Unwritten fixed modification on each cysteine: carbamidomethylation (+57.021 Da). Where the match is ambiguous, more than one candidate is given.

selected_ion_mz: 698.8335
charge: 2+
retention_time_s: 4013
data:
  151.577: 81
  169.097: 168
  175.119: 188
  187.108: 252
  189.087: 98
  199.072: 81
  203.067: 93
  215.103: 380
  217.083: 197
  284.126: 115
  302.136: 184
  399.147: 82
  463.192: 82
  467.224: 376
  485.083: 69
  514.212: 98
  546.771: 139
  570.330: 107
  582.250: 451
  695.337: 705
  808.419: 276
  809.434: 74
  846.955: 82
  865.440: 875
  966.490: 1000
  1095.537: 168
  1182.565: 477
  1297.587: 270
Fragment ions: 175.119 is y1+ +R | 467.224 is y3+ +YE | 582.250 is y4+ +D | 695.337 is y5+ +I | 808.419 is y6+ +I | 865.440 is y7+ +G | 966.490 is y8+ +T | 1095.537 is y9+ +E | 1182.565 is y10+ +S | 1297.587 is y11+ +D | 215.103 is b2+ +VD | 302.136 is b3+ +S | 284.126 is b3-H2O+ | 514.212 is b5-H2O+ | 187.108 is a2+ | 189.087 is internal SE-CO | 199.072 is internal SE-H2O | 203.067 is internal DS | 217.083 is internal SE
What it could be: {"VDSETGIIDYER": "almost certain"}
Mods: none
Elemental formula: C59H93N15O24
Theoretical neutral mass: 1395.6518 Da
Matched intensity: 88%
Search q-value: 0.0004
Protein's organism: Hypsibius exemplaris
Measured neutral mass: 1395.652 Da
Order not fixed by the main ion series: Y10-E11

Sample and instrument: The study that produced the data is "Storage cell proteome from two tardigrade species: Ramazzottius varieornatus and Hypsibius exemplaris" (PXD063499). Species listed for the study: Ramazzottius varieornatus and Hypsibius exemplaris. The protease here was trypsin. Precursors were fragmented using HCD; instrument: Orbitrap Exploris 480.